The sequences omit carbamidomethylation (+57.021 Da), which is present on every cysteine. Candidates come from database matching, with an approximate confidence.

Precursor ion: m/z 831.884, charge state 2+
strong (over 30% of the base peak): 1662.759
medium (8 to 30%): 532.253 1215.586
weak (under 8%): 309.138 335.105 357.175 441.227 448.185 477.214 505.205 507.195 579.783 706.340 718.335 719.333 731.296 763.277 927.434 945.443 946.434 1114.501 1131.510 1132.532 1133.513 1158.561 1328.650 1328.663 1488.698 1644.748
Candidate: SSCLGPEK[hydroxyisobutyryl]WPGACK - strong
Theoretical neutral mass: 1661.7542 Da
Share of listed intensity explained: 88%
Bonds covered: 7 of 13
Order not fixed by the main ion series: P6-E7, P10-K14
Peaks accounted for: 335.105: b3 | 448.185: b4 | 477.214: a5 | 505.205: b5 | 532.253: y5 | 579.783: y9++ | 718.335: y6 | 731.296: b7 | 927.434: b8-H2O | 945.443: b8 | 1114.501: b9-NH3 | 1131.510: b9 | 1158.561: y9 | 1215.586: y10 | 1328.663: y11 | 1488.698: y12 | 1662.759: prec

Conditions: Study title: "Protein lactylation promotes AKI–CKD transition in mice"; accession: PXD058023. Material from Mus musculus was analysed. Conditions of this sample: material: kidney. Digestion was done with trypsin. Recorded on timsTOF Pro. Where isotope peaks gave a fragment's charge, it was converted to its singly charged m/z.